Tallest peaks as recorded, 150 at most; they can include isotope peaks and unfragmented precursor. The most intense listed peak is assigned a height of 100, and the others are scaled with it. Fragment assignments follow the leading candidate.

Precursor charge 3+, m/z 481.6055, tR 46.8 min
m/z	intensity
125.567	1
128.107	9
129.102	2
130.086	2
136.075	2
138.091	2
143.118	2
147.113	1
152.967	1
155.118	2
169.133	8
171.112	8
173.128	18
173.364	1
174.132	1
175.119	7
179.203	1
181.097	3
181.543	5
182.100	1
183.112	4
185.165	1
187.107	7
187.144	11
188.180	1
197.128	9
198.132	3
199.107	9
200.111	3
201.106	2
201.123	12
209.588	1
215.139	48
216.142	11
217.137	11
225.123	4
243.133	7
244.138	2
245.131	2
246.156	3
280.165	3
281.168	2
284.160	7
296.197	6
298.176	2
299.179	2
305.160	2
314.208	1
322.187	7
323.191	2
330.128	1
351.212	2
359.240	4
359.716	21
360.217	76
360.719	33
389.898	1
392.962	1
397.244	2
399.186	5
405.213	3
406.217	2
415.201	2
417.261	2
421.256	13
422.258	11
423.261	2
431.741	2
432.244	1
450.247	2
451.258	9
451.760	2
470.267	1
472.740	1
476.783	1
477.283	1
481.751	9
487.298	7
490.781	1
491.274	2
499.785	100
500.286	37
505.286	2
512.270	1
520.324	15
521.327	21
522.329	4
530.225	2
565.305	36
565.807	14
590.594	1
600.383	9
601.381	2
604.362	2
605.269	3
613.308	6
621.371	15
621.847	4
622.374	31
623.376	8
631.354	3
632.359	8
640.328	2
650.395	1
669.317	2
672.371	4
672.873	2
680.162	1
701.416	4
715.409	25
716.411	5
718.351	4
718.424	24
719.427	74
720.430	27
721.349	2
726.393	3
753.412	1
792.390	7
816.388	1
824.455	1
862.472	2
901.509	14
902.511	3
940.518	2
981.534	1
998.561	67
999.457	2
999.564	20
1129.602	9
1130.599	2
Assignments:
* 175.119 = y(1)
* 246.156 = y(2)
* 359.240 = y(3)
* 487.298 = y(4)
* 600.383 = y(5)
* 715.409 = y(6)
* 901.509 = y(7)
* 451.258 = y(7)^2
* 998.561 = y(8)
* 499.785 = y(8)^2
* 1129.602 = y(9)
* 565.305 = y(9)^2
* 621.847 = y(10)^2
* 672.371 = y(11)^2
* 201.123 = b(2)
* 314.208 = b(3)
* 470.267 = y(4)-NH3
* 981.534 = y(8)-NH3
* 490.781 = y(8)-H2O^2
* 491.274 = y(8)-NH3^2
* 183.112 = b(2)-H2O
* 296.197 = b(3)-H2O
* 173.128 = a(2)
* 399.186 = internal PK(+58.01)D
* 415.201 = internal MPK(+58.01)
* 512.270 = internal PK(+58.01)DI
* 530.225 = internal MPK(+58.01)D
* 640.328 = internal PK(+58.01)DIQ
* 753.412 = internal PK(+58.01)DIQL
* 174.132 = a(2) isotope
* 451.760 = y(7)^2 isotope
* 500.286 = y(8)^2 isotope
* 565.807 = y(9)^2 isotope
* 601.381 = y(5) isotope
* 672.873 = y(11)^2 isotope
* 716.411 = y(6) isotope
* 902.511 = y(7) isotope
* 999.564 = y(8) isotope
* 1130.599 = y(9) isotope
Interpretation: VTIMPK(+58.01)DIQLAR (confidence 0.75); other (confidence 0.25)
Neutral mass: 1441.795 Da

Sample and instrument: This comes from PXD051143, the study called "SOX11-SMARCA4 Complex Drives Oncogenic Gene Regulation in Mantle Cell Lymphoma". Sampled organism(s): Homo sapiens. Conditions of this sample: strain: JVM2; material: nuclear protein extract; genotype: BioID2-SOX11 fusion; treatment: doxycycline 0.1 ug/mL and biotin 50 uM; time: 24 h; extract: streptavidin pull-down of biotinylated proteins. Proteins were proteolysed with trypsin. The fragmentation method was HCD, and the measurements were made on Orbitrap Fusion Lumos.